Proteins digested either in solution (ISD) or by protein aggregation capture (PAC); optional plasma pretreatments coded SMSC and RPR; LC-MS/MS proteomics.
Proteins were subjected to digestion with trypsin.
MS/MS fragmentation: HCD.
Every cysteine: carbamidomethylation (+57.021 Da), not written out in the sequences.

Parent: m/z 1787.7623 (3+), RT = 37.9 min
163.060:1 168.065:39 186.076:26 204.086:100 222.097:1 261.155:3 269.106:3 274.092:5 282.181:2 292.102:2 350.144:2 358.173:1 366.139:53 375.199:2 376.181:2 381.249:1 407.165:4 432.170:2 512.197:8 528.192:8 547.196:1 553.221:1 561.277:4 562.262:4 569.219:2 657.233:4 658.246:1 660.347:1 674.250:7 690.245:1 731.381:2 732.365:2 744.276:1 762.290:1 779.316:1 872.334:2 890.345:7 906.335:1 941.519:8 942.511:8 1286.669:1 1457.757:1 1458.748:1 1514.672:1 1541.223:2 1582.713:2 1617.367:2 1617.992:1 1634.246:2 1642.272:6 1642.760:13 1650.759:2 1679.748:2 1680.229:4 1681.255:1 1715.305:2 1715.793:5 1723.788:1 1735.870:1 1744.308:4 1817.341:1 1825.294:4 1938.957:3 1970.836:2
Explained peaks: 261.16 [y3], 375.20 [y4], 561.28 [y5], 660.35 [y6], 731.38 [y7], 941.52 [y9], 1457.76 [y14], 269.11 [b2], 432.17 [b3], 547.20 [b4], 762.29 [b6], 890.35 [b7], 358.17 [y4-17], 744.28 [b6-18], 872.33 [b7-18], 168.07 [ox HexNAc-2H2O], 186.08 [ox HexNAc-H2O], 204.09 [ox HexNAc], 366.14 [ox HexHexNAc], 512.20 [ox HexHexNAcFuc], 528.19 [ox Hex2HexNAc], 1642.27 [Y1(2+)], 1715.31 [Y1+Fuc(2+)], 282.18 [int(PIA)], 381.25 [int(VPIA)], 1642.76 [Y1(2+) 13C], 1715.79 [Y1+Fuc(2+) 13C]
Top hit: MHYDQSQPPYYNVTAMNVPIAVWNGGK with an N-glycan of about 2280 Da, composition not settled, taking the precursor as the M+1 isotope peak
Assignment confidence: probable